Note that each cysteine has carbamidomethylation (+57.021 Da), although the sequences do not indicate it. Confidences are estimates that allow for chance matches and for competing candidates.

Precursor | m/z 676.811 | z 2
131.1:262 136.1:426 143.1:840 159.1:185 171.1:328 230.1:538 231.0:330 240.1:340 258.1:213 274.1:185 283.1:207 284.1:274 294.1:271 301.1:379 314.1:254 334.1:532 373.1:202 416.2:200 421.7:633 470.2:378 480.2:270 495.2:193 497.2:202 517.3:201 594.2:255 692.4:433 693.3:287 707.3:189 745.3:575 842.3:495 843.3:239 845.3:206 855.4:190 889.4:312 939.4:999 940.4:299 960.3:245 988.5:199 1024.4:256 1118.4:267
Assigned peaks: {"a2": 143.1, "a3": 230.1, "a4": 301.1, "b3-18": 240.1, "b2": 171.1, "y2": 294.1, "y3": 480.2, "y8": 1024.4, "y4": 594.2, "b3": 258.1, "a9": 845.3, "a5": 416.2, "b9-18": 855.4, "y5": 707.3, "imm. W": 159.1}
Putative peptide: GISADSDLNWM[Oxidation]K
Confidence: 0.99
Share of listed intensity explained: 35%; Backbone bonds with an ion: 7 of 11; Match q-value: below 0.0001; Protein: Light-independent protochlorophyllide reductase subunit B (chlB, Q10Y17); Residues: 450-461

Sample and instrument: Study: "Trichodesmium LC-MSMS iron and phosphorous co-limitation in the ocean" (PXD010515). Material from Trichodesmium erythraeum IMS101 was analysed. The sample: strain: IMS101. Digestion was done with trypsin. Acquisition instrument: Orbitrap Fusion. Low-resolution MS/MS; allow 0.5 m/z on fragment masses.